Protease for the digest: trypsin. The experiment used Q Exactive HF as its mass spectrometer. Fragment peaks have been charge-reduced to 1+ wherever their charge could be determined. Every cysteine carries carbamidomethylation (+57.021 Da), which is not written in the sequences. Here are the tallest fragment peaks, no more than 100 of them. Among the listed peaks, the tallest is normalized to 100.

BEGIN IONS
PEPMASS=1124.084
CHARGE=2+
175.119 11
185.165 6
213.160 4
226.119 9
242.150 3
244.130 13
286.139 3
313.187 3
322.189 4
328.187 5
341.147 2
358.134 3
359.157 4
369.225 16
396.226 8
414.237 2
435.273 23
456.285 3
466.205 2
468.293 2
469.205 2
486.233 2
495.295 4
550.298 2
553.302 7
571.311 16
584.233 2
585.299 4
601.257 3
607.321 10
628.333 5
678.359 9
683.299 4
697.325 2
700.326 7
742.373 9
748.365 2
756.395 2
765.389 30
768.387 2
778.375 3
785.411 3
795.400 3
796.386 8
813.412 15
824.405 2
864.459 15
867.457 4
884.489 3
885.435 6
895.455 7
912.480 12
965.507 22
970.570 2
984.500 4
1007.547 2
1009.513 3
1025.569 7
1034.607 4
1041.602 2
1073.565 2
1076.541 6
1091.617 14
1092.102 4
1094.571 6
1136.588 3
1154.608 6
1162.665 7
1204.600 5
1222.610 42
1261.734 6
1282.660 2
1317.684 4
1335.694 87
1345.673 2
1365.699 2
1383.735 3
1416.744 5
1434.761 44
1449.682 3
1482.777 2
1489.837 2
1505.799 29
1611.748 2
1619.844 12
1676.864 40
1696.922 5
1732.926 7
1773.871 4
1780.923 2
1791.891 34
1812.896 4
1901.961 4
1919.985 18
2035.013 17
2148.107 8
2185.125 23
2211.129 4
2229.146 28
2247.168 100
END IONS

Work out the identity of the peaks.
175.119,y1
185.165,a2
213.160,b2
244.130,int DK
286.139,int GDI
322.189,y2
328.187,b3
358.134,int DGNA
359.157,int DKD
435.273,y3
456.285,b4
550.298,y4
553.302,b5-H2O
571.311,b5
607.321,y5
628.333,b6
678.359,y6
742.373,b7
748.365,y7-NH3
765.389,y7
785.411,b15^2
795.400,b8-H2O
796.386,b8-NH3
813.412,b8
864.459,y8
884.489,a9
895.455,b9-NH3
912.480,b9
965.507,y9
1007.547,b10-H2O
1025.569,b10
1076.541,y10-NH3
1136.588,b11-H2O
1154.608,b11
1204.600,y11-H2O
1222.610,y11
1282.660,b12
1317.684,y12-H2O
1335.694,y12
1365.699,b13-H2O
1416.744,y13-H2O
1434.761,y13
1482.777,b14
1505.799,y14
1619.844,y15
1676.864,y16
1773.871,y17-H2O
1791.891,y17
1812.896,b18
1901.961,y18-H2O
1919.985,y18
2035.013,y19
2148.107,y20
2247.168,precursor

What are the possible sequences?
VLDKDGNAVLEQTVSAGDIFR, probability 99%

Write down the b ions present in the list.
b2, b3, b4, b5, b6, b7, b8, b9, b10, b11, b12, b14, b15 and b18.